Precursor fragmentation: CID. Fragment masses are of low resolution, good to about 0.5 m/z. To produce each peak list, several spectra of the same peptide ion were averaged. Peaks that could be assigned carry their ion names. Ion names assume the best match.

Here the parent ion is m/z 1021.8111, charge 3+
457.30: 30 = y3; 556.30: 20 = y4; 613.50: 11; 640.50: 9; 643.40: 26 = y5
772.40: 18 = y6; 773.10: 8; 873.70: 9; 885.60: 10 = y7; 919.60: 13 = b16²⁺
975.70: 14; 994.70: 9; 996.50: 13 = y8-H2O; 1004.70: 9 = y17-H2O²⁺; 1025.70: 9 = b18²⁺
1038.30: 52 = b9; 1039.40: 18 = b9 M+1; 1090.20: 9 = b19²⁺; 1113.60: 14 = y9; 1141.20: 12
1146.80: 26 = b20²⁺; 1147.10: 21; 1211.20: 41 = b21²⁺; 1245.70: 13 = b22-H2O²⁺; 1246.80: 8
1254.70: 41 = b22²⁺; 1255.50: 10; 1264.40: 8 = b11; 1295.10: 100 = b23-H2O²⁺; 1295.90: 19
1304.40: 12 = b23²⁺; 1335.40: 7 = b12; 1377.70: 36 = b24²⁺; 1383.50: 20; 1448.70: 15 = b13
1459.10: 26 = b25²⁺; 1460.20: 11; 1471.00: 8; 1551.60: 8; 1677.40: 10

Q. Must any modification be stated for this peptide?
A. Yes, this peptide carries oxidation on M3, oxidation on M7 and carbamidomethylation on C16.

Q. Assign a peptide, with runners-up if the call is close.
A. {"YGM(+15.99)FGGM(+15.99)YVPEALTQC(+57.02)LVELESVFYK": "very high, 99%"}